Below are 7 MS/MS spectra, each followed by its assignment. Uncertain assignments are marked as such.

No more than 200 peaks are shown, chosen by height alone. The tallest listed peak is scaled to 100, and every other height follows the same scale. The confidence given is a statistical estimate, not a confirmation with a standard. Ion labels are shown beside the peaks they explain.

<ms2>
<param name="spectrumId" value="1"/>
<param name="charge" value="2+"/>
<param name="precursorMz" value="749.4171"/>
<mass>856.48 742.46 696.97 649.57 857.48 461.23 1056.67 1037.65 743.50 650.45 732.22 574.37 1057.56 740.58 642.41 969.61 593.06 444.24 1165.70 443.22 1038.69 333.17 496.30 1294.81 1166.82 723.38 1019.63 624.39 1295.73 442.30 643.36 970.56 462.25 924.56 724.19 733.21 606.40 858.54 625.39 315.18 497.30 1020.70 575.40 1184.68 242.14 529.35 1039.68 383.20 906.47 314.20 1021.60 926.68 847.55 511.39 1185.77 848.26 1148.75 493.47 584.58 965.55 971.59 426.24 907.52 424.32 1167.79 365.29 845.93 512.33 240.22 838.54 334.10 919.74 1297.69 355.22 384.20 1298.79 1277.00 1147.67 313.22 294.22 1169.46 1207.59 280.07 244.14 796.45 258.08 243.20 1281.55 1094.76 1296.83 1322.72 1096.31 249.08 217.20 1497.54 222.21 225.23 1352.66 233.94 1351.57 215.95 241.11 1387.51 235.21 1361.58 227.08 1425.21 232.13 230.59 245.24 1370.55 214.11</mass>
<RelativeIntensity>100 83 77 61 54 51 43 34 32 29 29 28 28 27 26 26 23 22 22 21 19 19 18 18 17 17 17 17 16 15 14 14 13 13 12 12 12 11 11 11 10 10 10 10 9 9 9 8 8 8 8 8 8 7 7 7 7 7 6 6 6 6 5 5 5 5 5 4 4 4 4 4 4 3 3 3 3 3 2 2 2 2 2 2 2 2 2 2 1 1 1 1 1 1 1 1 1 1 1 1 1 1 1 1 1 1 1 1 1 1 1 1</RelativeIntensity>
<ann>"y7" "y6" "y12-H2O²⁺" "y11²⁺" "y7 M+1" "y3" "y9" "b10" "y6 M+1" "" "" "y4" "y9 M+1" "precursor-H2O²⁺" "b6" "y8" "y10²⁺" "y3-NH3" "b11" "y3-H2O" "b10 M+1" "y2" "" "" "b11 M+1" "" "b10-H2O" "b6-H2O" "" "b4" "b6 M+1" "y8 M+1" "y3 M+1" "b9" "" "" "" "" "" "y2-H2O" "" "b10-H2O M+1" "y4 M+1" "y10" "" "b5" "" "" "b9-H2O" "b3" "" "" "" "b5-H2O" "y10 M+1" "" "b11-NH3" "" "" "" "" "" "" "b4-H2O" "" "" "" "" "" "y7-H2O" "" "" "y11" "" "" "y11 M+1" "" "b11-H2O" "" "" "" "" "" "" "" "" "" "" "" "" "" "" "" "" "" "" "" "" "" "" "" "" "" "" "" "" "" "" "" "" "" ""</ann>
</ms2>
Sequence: SILQSLNPALQE[+57.0215]K 0.60 or SILQSLNPALQEK[+57.0215] 0.15 or something else 0.25
Observed mass: 1496.820 Da

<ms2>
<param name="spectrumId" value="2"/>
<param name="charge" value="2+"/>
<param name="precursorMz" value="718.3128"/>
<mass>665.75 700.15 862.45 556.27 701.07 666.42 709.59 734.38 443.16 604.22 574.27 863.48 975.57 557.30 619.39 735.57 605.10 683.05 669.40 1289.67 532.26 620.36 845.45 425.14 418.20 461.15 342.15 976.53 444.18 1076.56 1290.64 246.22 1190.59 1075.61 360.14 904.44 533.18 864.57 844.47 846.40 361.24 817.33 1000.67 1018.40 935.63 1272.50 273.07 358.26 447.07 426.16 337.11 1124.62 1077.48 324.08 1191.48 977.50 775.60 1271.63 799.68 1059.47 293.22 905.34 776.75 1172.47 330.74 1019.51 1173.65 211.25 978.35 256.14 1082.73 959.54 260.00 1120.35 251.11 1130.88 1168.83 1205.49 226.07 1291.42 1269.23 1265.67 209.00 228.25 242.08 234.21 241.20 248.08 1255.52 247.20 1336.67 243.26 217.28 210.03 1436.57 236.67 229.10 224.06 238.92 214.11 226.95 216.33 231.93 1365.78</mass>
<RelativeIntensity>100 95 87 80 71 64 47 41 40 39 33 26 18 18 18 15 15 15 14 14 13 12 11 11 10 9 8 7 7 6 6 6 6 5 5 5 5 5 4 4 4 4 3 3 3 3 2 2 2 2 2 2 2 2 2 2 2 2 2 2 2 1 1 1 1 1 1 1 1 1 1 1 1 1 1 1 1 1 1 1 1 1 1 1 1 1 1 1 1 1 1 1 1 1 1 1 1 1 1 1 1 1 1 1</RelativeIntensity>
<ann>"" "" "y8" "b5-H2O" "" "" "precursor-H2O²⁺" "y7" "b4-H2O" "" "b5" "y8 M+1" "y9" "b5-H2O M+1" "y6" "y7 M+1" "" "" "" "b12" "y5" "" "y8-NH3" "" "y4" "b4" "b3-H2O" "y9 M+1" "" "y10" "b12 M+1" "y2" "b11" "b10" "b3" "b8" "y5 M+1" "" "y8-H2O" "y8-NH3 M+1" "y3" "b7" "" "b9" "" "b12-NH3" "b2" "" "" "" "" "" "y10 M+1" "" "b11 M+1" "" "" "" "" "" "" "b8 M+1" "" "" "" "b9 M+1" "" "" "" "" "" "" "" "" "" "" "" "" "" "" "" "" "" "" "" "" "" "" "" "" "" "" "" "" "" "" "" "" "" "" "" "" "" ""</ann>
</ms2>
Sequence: [+27.9949]-EDSTIQDSNGDVK 0.70 or EDS[+27.9949]TIQDSNGDVK 0.15 or something else 0.15
Taxon: Saccharomyces cerevisiae | Observed mass: 1434.611 Da

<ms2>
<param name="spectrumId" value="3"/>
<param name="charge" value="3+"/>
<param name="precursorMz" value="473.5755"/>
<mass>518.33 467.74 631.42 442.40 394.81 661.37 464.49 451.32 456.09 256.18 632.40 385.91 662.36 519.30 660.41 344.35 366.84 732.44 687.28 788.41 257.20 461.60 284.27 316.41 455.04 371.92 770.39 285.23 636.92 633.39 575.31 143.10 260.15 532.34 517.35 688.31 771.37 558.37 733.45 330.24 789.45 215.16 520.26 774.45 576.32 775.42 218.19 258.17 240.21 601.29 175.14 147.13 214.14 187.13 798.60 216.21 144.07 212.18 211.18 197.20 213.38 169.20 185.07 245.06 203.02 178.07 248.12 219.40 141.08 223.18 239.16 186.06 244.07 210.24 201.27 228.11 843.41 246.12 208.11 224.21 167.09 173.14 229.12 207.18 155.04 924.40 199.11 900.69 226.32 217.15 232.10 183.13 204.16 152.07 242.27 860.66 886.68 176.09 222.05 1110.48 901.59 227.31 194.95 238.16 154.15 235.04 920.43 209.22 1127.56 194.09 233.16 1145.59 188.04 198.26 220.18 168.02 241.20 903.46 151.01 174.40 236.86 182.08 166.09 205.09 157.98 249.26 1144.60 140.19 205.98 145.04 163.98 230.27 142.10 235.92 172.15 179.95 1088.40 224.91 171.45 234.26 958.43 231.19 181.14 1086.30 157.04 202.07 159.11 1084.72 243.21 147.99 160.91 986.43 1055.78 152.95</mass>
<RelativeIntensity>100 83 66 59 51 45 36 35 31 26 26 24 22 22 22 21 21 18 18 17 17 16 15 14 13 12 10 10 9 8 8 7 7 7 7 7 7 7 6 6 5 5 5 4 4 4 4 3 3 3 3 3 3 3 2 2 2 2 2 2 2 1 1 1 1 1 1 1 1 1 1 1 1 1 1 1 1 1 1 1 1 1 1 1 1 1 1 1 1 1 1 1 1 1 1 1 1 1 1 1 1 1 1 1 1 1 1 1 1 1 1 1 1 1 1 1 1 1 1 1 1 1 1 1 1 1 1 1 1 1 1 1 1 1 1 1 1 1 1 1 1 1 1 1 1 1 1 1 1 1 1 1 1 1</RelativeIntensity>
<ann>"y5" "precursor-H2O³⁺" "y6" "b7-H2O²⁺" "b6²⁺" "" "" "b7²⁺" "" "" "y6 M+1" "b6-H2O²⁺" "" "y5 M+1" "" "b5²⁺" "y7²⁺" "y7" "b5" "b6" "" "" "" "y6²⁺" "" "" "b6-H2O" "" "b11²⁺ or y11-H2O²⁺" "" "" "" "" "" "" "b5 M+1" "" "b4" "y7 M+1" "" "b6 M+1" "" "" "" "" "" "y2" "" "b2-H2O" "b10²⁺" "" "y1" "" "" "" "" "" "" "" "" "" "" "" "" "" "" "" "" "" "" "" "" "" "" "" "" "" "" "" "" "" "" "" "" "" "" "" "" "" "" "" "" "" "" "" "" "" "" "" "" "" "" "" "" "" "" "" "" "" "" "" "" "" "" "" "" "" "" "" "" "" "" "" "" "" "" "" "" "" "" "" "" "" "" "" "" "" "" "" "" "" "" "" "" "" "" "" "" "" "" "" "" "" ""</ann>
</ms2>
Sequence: KEE[+57.0215]NETISNVAK 0.40 or [+57.0215]-KEENETISNVAK 0.10 or K[+57.0215]EENETISNVAK 0.10 or KEENE[+57.0215]TISNVAK 0.10 or something else 0.30
Observed mass: 1417.705 Da

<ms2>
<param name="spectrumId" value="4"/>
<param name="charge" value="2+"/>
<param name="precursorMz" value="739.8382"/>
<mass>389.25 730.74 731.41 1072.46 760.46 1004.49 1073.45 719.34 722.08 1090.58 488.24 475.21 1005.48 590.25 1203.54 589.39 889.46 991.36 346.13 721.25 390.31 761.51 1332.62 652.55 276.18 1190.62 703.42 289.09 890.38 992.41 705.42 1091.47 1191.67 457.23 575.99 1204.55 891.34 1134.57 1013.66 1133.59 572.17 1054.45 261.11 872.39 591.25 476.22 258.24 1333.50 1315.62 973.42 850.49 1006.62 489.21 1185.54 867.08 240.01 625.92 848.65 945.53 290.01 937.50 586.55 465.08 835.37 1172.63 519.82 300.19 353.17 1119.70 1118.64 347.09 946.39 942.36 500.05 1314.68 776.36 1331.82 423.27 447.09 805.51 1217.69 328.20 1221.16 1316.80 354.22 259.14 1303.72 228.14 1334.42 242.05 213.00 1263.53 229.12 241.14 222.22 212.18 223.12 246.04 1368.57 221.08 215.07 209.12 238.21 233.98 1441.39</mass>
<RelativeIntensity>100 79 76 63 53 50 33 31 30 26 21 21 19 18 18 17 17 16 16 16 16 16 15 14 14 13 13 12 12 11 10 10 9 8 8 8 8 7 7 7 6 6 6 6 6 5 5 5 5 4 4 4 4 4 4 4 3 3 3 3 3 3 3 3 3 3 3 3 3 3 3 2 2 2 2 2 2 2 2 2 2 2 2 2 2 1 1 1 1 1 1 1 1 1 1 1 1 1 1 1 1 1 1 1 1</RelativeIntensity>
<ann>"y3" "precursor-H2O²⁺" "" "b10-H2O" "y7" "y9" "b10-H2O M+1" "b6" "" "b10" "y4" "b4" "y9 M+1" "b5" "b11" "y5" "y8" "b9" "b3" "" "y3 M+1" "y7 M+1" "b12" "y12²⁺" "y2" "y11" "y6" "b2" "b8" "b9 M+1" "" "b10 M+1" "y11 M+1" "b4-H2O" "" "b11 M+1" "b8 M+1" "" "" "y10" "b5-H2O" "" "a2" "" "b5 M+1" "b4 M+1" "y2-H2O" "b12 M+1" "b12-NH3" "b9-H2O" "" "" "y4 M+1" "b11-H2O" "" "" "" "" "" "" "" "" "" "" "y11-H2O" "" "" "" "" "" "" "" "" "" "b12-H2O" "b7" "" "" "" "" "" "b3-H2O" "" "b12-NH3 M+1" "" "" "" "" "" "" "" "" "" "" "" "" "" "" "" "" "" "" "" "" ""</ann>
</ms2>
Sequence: [+27.9949]-M[+15.9949]LGEDEGNTVLEK 0.90
Bond coverage: 12 of 12 | Taxon: Saccharomyces cerevisiae | Observed mass: 1477.662 Da

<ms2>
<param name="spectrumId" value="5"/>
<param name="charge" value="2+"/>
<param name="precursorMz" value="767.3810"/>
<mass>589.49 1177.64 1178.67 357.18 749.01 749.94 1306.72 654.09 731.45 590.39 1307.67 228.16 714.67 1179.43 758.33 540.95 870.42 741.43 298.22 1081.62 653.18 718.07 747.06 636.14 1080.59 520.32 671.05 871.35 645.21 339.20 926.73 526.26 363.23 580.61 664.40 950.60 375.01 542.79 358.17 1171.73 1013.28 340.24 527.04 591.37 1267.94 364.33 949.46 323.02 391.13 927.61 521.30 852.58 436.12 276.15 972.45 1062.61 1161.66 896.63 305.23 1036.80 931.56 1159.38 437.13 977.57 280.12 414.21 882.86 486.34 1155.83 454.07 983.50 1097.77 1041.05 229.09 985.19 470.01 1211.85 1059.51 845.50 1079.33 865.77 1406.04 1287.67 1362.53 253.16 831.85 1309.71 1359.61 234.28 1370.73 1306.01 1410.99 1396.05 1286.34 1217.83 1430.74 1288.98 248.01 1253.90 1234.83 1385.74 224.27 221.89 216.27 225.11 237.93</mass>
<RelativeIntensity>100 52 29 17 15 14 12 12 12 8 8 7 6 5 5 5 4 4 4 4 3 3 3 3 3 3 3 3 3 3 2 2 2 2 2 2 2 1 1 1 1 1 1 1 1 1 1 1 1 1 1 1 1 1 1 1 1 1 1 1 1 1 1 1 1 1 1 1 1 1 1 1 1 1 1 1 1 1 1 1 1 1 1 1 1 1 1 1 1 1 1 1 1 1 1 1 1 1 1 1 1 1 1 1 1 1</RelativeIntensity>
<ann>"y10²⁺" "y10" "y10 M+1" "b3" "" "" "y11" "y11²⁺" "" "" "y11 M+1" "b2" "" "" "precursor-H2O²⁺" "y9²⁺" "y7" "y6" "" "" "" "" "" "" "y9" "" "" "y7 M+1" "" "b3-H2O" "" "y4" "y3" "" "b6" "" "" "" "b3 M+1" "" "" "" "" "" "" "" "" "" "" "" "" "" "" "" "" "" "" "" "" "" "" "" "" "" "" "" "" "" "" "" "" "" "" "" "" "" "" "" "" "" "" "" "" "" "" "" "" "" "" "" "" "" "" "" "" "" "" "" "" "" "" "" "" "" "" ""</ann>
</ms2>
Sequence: NIEPPLT[+27.9949]SQYSTR 0.65 or NIEPPLTS[+27.9949]QYSTR 0.25
Taxon: Saccharomyces cerevisiae | Observed mass: 1532.747 Da

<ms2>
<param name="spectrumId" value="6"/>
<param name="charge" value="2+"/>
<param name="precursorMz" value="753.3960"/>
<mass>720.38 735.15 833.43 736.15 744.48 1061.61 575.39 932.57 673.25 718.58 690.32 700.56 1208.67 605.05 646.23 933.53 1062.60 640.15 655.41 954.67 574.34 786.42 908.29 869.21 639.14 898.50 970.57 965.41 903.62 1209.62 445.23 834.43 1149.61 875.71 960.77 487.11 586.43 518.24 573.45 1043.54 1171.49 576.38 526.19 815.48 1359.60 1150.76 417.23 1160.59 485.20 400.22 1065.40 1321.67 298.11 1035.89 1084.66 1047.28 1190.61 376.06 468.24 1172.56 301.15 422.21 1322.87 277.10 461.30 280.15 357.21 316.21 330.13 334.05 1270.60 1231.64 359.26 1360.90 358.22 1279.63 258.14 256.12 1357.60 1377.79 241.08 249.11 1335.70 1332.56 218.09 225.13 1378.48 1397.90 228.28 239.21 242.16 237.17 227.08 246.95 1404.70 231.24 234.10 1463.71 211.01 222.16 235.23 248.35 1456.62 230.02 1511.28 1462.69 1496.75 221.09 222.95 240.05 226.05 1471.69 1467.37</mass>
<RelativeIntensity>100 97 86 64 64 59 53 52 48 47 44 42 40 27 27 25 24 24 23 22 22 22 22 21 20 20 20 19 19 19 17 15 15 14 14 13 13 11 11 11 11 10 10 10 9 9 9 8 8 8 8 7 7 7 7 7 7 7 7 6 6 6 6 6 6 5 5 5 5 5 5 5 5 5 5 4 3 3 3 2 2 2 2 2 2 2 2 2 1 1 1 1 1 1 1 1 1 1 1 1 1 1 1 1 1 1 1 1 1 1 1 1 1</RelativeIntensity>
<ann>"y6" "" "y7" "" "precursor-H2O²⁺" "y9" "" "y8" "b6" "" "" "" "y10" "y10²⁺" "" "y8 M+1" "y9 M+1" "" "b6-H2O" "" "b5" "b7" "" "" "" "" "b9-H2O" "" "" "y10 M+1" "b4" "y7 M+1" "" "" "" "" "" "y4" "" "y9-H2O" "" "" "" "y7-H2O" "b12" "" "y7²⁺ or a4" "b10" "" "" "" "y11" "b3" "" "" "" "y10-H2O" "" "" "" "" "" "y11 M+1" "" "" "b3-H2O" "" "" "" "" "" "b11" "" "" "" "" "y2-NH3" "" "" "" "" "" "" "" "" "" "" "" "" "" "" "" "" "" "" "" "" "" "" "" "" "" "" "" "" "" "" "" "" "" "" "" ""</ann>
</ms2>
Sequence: SPIFEVLSDD[+57.0215]AKK 0.55 or SPIFEVLSD[+57.0215]DAKK 0.15 or something else 0.30
Observed mass: 1504.777 Da

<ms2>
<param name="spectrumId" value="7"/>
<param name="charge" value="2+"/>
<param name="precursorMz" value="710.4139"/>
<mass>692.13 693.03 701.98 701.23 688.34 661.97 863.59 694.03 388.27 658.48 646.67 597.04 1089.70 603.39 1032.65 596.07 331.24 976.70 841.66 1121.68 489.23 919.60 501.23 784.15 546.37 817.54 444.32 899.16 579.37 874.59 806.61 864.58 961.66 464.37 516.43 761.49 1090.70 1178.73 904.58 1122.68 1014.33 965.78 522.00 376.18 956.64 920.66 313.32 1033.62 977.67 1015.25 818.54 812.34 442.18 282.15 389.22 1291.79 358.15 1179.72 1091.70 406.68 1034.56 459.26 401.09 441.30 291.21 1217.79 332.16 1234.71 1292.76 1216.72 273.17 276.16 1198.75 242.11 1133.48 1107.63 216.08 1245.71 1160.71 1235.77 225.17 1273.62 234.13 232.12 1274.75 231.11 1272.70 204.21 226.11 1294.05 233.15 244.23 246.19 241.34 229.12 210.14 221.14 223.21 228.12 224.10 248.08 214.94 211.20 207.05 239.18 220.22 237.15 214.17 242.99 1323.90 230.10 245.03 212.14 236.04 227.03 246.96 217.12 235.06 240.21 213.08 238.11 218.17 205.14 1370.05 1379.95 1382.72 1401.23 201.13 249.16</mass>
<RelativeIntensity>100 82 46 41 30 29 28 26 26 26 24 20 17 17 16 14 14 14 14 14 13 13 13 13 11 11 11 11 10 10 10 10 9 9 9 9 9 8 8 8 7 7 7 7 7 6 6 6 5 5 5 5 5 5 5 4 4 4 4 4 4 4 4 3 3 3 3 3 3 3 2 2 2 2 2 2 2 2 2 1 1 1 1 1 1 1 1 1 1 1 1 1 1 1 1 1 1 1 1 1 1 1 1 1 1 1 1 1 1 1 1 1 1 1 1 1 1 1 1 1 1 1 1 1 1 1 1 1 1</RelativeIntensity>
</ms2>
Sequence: unassigned
Observed mass: 1418.813 Da

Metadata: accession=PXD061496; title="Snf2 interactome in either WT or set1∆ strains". Organism(s): Saccharomyces cerevisiae. The proteins were cleaved with trypsin. Acquisition was done on Orbitrap Fusion. Fragment tolerance: 0.5 m/z.